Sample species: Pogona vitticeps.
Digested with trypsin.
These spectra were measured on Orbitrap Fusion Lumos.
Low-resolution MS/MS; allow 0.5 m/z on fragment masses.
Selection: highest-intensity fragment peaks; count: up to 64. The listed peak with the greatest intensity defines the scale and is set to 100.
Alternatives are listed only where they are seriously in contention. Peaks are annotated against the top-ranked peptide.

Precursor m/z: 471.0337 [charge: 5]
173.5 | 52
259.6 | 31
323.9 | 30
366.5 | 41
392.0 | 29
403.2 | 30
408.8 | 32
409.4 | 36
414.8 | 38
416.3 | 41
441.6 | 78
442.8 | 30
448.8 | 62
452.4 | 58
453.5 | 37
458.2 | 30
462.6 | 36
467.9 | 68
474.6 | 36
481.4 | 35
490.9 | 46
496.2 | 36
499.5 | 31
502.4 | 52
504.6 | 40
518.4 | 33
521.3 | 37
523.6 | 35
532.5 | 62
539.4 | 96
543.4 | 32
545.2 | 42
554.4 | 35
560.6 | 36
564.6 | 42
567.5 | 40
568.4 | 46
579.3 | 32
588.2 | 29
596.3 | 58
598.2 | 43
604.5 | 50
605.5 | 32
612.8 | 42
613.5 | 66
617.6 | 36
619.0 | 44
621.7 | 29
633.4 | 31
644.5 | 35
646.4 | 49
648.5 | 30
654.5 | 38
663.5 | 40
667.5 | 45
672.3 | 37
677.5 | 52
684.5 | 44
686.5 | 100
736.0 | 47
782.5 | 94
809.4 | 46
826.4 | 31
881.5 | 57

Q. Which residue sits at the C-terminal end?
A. It is lysine (K).

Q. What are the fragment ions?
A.
y4 452.4
y5 539.4
y6 667.5
y7 782.5
y7++ 392.0
y8 881.5
y10++ 564.6
y11++ 621.7
b4 403.2
b5 518.4
b6 646.4
b6++ 323.9
b7 809.4
b12++ 686.5
b13++ or b20+++ 736.0

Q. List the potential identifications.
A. {"HAHGDQYKATDFVVDKSGTFK": 0.99}

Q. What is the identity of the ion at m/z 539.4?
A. mz=539.4; ion=y5; description=the last 5 residues (SGTFK), charge 1+

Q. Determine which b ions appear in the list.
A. b4, b5, b6, b7 and b12.

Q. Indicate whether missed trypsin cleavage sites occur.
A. Uncut after K8 and K16; total 2.